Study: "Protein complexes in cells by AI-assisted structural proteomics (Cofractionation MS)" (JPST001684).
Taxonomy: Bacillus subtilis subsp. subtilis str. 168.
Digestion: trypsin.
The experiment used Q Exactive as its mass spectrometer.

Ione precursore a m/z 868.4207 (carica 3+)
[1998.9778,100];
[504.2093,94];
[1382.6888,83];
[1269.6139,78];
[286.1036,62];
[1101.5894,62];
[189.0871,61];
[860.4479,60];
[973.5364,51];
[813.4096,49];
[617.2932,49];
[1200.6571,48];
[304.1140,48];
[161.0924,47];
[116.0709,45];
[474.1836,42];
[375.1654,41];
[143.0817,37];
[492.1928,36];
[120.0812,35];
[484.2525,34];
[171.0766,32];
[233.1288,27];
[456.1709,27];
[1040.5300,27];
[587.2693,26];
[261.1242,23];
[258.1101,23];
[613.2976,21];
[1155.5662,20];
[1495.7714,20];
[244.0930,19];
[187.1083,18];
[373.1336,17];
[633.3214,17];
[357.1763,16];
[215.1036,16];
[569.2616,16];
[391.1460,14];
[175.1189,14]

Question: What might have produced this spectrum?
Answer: STSDTIPYNEILNDNISLEHEAK, confident, 99%

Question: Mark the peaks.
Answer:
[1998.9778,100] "y17";
[504.2093,94] "int(PYNE)";
[1382.6888,83] "y12";
[1269.6139,78] "y11";
[286.1036,62] "int(TSD-H2O)";
[1101.5894,62] "?";
[189.0871,61] "b2";
[860.4479,60] "?";
[973.5364,51] "?";
[813.4096,49] "y7";
[617.2932,49] "int(PYNEI)";
[1200.6571,48] "?";
[304.1140,48] "int(TSD)";
[161.0924,47] "a2";
[116.0709,45] "?";
[474.1836,42] "b5-H2O";
[375.1654,41] "int(PYN)";
[143.0817,37] "?";
[492.1928,36] "b5";
[120.0812,35] "?";
[484.2525,34] "y4";
[171.0766,32] "b2-H2O";
[233.1288,27] "int(PY-CO)";
[456.1709,27] "?";
[1040.5300,27] "y9";
[587.2693,26] "b6-H2O";
[261.1242,23] "int(PY)";
[258.1101,23] "b3-H2O";
[613.2976,21] "y5";
[1155.5662,20] "y10";
[1495.7714,20] "y13";
[244.0930,19] "int(NE)";
[187.1083,18] "?";
[373.1336,17] "b4-H2O";
[633.3214,17] "?";
[357.1763,16] "int(NEI)";
[215.1036,16] "?";
[569.2616,16] "?";
[391.1460,14] "b4";
[175.1189,14] "?"